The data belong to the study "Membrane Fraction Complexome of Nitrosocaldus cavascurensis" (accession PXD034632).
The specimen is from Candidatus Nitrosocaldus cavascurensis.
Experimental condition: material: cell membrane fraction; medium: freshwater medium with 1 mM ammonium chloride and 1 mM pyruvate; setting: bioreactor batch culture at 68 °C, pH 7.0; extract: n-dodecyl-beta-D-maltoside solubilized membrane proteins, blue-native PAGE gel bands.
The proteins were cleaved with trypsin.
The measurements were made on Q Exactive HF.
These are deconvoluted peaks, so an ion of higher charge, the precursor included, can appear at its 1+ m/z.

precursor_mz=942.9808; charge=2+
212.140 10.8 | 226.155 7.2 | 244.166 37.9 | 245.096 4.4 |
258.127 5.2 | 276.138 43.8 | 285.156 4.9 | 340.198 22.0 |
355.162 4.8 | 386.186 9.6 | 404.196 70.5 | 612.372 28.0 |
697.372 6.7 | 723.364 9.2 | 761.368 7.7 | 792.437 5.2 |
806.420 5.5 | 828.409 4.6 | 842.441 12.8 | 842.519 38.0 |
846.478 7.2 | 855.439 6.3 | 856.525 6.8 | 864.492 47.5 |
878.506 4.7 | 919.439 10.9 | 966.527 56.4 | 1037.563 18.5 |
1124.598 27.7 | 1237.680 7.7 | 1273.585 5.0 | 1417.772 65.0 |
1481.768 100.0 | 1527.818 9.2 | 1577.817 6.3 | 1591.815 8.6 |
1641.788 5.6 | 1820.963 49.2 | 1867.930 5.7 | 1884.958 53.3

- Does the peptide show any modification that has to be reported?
  Yes. To report: oxidation on M1 and oxidation on M5.

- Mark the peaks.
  [(244.166, "y2"), (612.372, "y6"), (966.527, "y9"), (1037.563, "y10"), (1124.598, "y11"), (1237.680, "y12"), (1481.768, "y14"), (276.138, "b2"), (404.196, "b3"), (761.368, "b6"), (919.439, "b8"), (1273.585, "b11"), (1641.788, "b15"), (226.155, "y2-H2O"), (1417.772, "y14-CH4SO"), (1591.815, "y15-H2O"), (212.140, "b2-CH4SO"), (258.127, "b2-H2O"), (340.198, "b3-CH4SO"), (386.186, "b3-H2O"), (697.372, "b6-CH4SO"), (855.439, "b8-CH4SO"), (1884.958, "parent"), (245.096, "int PM(ox)"), (355.162, "int PQE")]

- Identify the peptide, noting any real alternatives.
  M(ox)KQPM(ox)ISAPQEPTGLPK
Assignment confidence: very strong

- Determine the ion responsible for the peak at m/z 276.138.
  m/z 276.138 is assigned as b2, that is, the first 2 residues (MK), charge 1+.

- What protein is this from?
  Peptidase (NCAV_1581, A0A2K5ASW6), residues 119 to 135.

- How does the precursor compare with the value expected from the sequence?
  Expected m/z 942.9815; deviation -0.8 ppm.

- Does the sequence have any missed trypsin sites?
  1 skipped, after K2.